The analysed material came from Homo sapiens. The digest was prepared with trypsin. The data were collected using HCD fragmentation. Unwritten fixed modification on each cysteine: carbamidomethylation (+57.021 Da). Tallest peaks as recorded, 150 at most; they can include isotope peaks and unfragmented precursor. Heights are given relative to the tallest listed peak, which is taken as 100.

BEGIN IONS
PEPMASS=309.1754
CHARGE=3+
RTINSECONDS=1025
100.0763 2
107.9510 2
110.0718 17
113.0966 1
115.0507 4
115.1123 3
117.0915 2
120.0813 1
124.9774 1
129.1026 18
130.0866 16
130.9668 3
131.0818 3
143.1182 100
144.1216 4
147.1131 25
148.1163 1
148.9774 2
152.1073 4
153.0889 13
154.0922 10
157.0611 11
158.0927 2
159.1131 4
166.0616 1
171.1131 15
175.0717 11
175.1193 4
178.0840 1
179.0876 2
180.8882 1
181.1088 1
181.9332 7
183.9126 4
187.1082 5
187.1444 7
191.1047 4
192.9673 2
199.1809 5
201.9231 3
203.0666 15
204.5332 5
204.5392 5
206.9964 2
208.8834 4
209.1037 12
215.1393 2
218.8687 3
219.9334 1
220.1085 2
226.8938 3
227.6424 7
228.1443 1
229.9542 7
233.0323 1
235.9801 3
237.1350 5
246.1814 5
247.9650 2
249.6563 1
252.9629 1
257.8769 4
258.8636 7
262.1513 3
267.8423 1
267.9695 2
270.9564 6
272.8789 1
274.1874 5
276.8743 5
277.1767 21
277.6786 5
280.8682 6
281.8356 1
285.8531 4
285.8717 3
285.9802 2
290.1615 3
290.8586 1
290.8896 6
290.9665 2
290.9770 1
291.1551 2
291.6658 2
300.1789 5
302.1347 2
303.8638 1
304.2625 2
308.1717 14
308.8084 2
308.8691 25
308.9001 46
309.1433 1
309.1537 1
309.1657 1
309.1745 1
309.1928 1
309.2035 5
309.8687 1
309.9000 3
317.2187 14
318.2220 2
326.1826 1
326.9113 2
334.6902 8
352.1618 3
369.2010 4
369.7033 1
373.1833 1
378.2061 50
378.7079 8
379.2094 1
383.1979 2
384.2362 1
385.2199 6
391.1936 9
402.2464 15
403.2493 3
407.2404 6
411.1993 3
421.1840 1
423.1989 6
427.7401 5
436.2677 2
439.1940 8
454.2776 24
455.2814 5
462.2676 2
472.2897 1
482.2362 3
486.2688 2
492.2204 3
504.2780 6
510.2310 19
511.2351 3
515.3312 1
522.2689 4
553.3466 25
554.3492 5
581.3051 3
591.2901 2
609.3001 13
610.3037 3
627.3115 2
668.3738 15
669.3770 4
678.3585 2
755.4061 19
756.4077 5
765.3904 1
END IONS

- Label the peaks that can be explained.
  147.1131	y1
246.1814	y2
317.2187	y3
159.1131	y3 2+
454.2776	y4
227.6424	y4 2+
553.3466	y5
277.1767	y5 2+
668.3738	y6
334.6902	y6 2+
755.4061	y7
378.2061	y7 2+
427.7401	y8 2+
171.1131	b2
609.3001	b6
129.1026	y1-H2O
130.0866	y1-NH3
436.2677	y4-H2O
369.2010	y7-H2O 2+
591.2901	b6-H2O
143.1182	a2
581.3051	a6
309.1745	precursor 3+
175.0717	internal SD-CO
181.1088	internal HA-CO
187.1082	internal VS
203.0666	internal SD
209.1037	internal HA
237.1350	internal VH
302.1347	internal VSD
308.1717	internal VHA
352.1618	internal DVH
407.2404	internal VHAV
423.1989	internal DVHA
439.1940	internal SDVH
110.0718	Imm-H
144.1216	a2 isotope
148.1163	y1 isotope
228.1443	y4 2+ isotope
277.6786	y5 2+ isotope
318.2220	y3 isotope
369.7033	y7-H2O 2+ isotope
378.7079	y7 2+ isotope
379.2094	y7 2+ 2nd isotope
455.2814	y4 isotope
554.3492	y5 isotope
610.3037	b6 isotope
669.3770	y6 isotope
756.4077	y7 isotope

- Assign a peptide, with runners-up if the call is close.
  * AVSDVHAVK (confidence 99%)

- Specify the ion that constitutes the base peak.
  Ion a2 is the peak at m/z 143.1182: the first 2 residues (AV), charge 1+, minus CO.